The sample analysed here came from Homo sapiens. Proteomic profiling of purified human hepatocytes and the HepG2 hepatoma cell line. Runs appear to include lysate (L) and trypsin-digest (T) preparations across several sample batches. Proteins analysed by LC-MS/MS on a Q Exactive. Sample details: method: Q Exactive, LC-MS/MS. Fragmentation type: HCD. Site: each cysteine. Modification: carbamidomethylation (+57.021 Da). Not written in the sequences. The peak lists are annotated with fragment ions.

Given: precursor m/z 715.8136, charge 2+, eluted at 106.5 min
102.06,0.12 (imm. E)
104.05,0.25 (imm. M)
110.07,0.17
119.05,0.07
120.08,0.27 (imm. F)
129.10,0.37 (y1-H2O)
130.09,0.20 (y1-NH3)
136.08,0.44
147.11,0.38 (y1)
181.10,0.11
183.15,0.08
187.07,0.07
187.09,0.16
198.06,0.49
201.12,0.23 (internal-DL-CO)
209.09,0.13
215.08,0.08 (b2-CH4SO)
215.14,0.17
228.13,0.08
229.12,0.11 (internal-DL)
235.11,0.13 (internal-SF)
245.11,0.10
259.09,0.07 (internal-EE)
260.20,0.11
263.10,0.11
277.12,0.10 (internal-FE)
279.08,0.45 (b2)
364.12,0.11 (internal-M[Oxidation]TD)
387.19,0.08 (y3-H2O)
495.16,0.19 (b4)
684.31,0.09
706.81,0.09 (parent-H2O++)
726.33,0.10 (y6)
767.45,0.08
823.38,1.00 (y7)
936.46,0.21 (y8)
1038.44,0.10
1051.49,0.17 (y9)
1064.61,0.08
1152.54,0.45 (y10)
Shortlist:
1. MM[Oxidation]TDLPSSFEEK: favoured, 65%
2. M[Oxidation]MTDLPSSFEEK: outside chance, 30%
Same sequence; the site is what is uncertain.